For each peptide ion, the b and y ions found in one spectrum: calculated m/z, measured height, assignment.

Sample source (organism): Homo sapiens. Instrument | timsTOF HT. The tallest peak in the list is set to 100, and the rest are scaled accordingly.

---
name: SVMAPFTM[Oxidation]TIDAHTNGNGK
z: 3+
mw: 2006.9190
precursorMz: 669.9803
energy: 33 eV
Mz: [204.134, 318.148, 318.177, 389.185, 399.696, 489.242, 564.276, 590.289, 637.793, 688.317, 727.348, 761.851, 798.385, 810.378, 845.882, 845.896, 911.417, 913.412, 1026.496, 1127.544, 1274.579, 1375.627]
i: [36, 23, 38, 22, 43, 34, 100, 35, 27, 32, 34, 24, 25, 68, 52, 31, 91, 29, 15, 32, 24, 15]
label: ["y2+", "b3+", "y3+", "b4+", "y8++", "y5+", "y11++", "y6+", "y12++", "y13++", "y7+", "y14++", "y8+", "y15++", "b16++", "y16++", "y17++", "y9+", "y10+", "y11+", "y12+", "y13+"]

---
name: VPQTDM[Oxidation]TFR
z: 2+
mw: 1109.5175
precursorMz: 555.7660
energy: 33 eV
Mz: [570.270, 685.297, 786.345, 914.404, 1011.456]
i: [43, 61, 94, 87, 100]
label: ["y4+", "y5+", "y6+", "y7+", "y8+"]

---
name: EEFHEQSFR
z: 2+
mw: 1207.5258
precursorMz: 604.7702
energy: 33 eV
Mz: [322.187, 406.161, 537.278, 543.220, 666.321, 672.262, 800.321, 803.379, 950.448, 1034.421]
i: [42, 44, 70, 57, 53, 42, 100, 82, 44, 25]
label: ["y2+", "b3+", "y4+", "b4+", "y5+", "b5+", "b6+", "y6+", "y7+", "b8+"]

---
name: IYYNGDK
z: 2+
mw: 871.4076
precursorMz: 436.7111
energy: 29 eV
Mz: [262.140, 319.161, 433.204, 596.267, 759.331]
i: [37, 28, 58, 48, 100]
label: ["y2+", "y3+", "y4+", "y5+", "y6+"]

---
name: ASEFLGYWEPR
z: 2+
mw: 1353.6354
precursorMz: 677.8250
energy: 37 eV
Mz: [272.172, 401.214, 435.187, 587.294, 605.293, 750.357, 807.378, 920.462, 1067.531, 1180.531, 1196.573]
i: [26, 30, 45, 79, 47, 61, 100, 79, 34, 25, 40]
label: ["y2+", "y3+", "b4+", "y4+", "b6+", "y5+", "y6+", "y7+", "y8+", "b10+", "y9+"]

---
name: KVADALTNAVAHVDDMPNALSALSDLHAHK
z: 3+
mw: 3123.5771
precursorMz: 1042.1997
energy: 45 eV
Mz: [228.171, 284.172, 414.235, 485.272, 492.268, 492.280, 596.328, 598.356, 605.352, 645.862, 699.404, 720.379, 737.394, 760.889, 807.411, 826.409, 860.428, 920.495, 931.957, 991.532, 1024.017, 1036.005, 1054.589, 1067.533, 1071.523, 1078.564, 1103.052, 1121.058, 1264.122, 1317.166, 1320.664, 1356.182, 1449.214, 1473.781, 1498.748]
i: [39, 55, 79, 57, 42, 45, 29, 55, 100, 99, 41, 36, 82, 61, 26, 72, 90, 68, 86, 26, 64, 32, 42, 43, 74, 49, 50, 74, 31, 60, 30, 46, 47, 41, 56]
label: ["b2+", "y2+", "b4+", "b5+", "y4+", "b10++", "y11++", "b6+", "y5+", "b13++", "b7+", "y6+", "y14++", "b15++", "y7+", "b16++", "y16++", "y8+", "b18++", "y9+", "b20++", "y19++", "b11+", "b21++", "y20++", "y10+", "b22++", "y21++", "y24++", "b26++", "y25++", "y26++", "y28++", "y14+", "y29++"]

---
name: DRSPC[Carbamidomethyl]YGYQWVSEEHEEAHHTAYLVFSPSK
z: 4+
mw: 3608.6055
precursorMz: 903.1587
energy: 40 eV
Mz: [331.198, 359.167, 390.161, 418.230, 418.671, 500.203, 564.232, 565.298, 616.251, 625.332, 657.272, 664.366, 706.806, 729.380, 750.322, 777.451, 779.314, 836.336, 858.423, 879.365, 926.952, 940.514, 947.894, 991.474, 999.399, 1011.551, 1012.416, 1055.995, 1076.937, 1099.511, 1112.455, 1112.599, 1127.458, 1149.045, 1180.985, 1242.085, 1306.114, 1313.537, 1412.605]
i: [44, 45, 29, 26, 43, 42, 47, 47, 33, 45, 65, 36, 29, 34, 28, 41, 30, 35, 27, 20, 80, 40, 53, 24, 24, 35, 45, 33, 35, 31, 35, 37, 33, 100, 36, 48, 30, 26, 25]
label: ["y3+", "b3+", "b6++", "y4+", "b7++", "b8++", "b9++", "y5+", "b5+", "y11++", "b10++", "y6+", "b11++", "y13++", "b12++", "y7+", "b6+", "b7+", "y15++", "b14++", "y16++", "y8+", "b15++", "y17++", "b8+", "y9+", "b16++", "y18++", "b17++", "y19++", "b18++", "y10+", "b9+", "y20++", "b19++", "y21++", "y22++", "b10+", "b11+"]

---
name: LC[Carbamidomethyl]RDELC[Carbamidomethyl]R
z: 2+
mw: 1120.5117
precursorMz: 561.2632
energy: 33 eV
Mz: [335.150, 430.223, 448.234, 545.250, 577.276, 674.293, 692.303, 787.377, 947.407]
i: [100, 42, 87, 77, 39, 87, 63, 69, 89]
label: ["y2+", "b3+", "y3+", "b4+", "y4+", "b5+", "y5+", "b6+", "b7+"]

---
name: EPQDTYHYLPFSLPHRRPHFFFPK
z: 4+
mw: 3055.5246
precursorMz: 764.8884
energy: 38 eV
Mz: [244.166, 391.234, 789.944, 833.460, 871.358, 906.994, 919.482, 955.520, 1012.062, 1093.594, 1162.124, 1294.179]
i: [57, 39, 67, 54, 42, 86, 41, 62, 62, 100, 60, 54]
label: ["y2+", "y3+", "y12++", "y13++", "b7+", "y14++", "y7+", "y15++", "y16++", "y17++", "y18++", "y20++"]

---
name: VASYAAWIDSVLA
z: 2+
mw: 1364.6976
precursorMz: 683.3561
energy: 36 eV
Mz: [492.245, 504.266, 563.282, 617.350, 749.362, 862.446, 977.473, 1064.505]
i: [50, 26, 59, 14, 81, 28, 39, 100]
label: ["b5+", "y5+", "b6+", "y6+", "b7+", "b8+", "b9+", "b10+"]

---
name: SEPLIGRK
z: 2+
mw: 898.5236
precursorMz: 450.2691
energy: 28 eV
Mz: [314.135, 360.235, 473.319, 586.404, 683.456, 812.499]
i: [12, 50, 100, 76, 91, 17]
label: ["b3+", "y3+", "y4+", "y5+", "y6+", "y7+"]

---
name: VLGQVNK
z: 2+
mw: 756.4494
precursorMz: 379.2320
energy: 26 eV
Mz: [261.156, 360.224, 398.240, 488.283, 545.304, 658.388]
i: [94, 100, 76, 33, 45, 70]
label: ["y2+", "y3+", "b4+", "y4+", "y5+", "y6+"]

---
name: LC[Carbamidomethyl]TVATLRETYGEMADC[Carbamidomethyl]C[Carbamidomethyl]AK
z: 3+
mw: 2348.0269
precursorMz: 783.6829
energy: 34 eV
Mz: [274.122, 375.170, 474.238, 492.683, 538.211, 545.275, 573.303, 602.725, 646.323, 653.238, 653.249, 654.834, 683.345, 724.275, 759.407, 813.387, 852.363, 855.316, 902.887, 915.508, 938.405, 984.358, 987.940, 1038.463, 1041.380, 1044.551, 1118.479, 1145.598, 1204.443, 1305.491]
i: [52, 33, 17, 37, 31, 19, 21, 44, 17, 16, 30, 19, 34, 49, 17, 30, 34, 23, 25, 31, 57, 19, 31, 100, 14, 28, 38, 19, 13, 13]
label: ["b2+", "b3+", "b4+", "y8++", "y4+", "b5+", "b10++", "y10++", "b6+", "y5+", "y11++", "b11++", "b12++", "y6+", "b7+", "b14++", "y14++", "y7+", "y15++", "b8+", "y16++", "y8+", "y17++", "y18++", "y9+", "b9+", "y19++", "b10+", "y10+", "y11+"]